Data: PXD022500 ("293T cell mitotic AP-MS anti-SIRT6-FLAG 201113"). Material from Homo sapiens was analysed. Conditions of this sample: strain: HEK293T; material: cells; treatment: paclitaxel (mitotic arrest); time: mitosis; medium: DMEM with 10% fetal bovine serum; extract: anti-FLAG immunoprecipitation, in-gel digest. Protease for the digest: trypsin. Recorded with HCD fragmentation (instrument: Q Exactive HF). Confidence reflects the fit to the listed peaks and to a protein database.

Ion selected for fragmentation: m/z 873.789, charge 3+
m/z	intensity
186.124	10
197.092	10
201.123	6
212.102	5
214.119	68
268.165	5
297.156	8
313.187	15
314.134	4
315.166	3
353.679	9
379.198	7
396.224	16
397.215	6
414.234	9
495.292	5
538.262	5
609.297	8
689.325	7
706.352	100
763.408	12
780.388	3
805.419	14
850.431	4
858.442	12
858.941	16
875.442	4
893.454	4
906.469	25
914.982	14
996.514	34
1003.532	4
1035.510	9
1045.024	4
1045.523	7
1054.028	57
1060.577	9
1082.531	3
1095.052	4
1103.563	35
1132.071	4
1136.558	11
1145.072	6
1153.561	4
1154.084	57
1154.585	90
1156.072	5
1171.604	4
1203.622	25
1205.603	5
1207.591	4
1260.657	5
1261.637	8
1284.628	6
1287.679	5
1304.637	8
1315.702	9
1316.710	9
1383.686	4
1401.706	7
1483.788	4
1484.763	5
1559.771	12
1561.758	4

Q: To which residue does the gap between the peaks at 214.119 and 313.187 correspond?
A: Gap: 99.068 | Match: valine (V) | Residue mass: 99.068

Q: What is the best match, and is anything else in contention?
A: VNVTVDYIRPASPATETVPAFSER
Confidence in the match: 99%

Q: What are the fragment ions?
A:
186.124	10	a2
197.092	10	b2-NH3
201.123	6	int(VT)
212.102	5	?
214.119	68	b2
268.165	5	int(VPA)
297.156	8	int(NVT-H2O)
313.187	15	b3
314.134	4	?
315.166	3	int(NVT)
353.679	9	y6^2
379.198	7	?
396.224	16	b4-H2O
397.215	6	?
414.234	9	b4
495.292	5	b5-H2O
538.262	5	y4
609.297	8	y5
689.325	7	y6-NH3
706.352	100	y6
763.408	12	?
780.388	3	y15^2
805.419	14	y7
850.431	4	?
858.442	12	y16^2
858.941	16	y16^2 isotope
875.442	4	?
893.454	4	?
906.469	25	y8
914.982	14	y17^2
996.514	34	y18^2
1003.532	4	?
1035.510	9	y9
1045.024	4	y19-H2O^2
1045.523	7	y19-NH3^2
1054.028	57	y19^2
1060.577	9	b9
1082.531	3	?
1095.052	4	y20-NH3^2
1103.563	35	y20^2
1132.071	4	?
1136.558	11	y10
1145.072	6	y21-H2O^2
1153.561	4	?
1154.084	57	y21^2
1154.585	90	y21^2 isotope
1156.072	5	?
1171.604	4	?
1203.622	25	y22^2
1205.603	5	?
1207.591	4	y11
1260.657	5	?
1261.637	8	?
1284.628	6	?
1287.679	5	?
1304.637	8	y12
1315.702	9	b12
1316.710	9	b12 isotope
1383.686	4	?
1401.706	7	?
1483.788	4	b14
1484.763	5	?
1559.771	12	y15
1561.758	4	?

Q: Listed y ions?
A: y4, y5, y6, y7, y8, y9, y10, y11, y12, y15, y16, y17, y18, y19, y20, y21 and y22.

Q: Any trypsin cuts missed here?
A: Zero.

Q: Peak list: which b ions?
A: b2, b3, b4, b9, b12 and b14.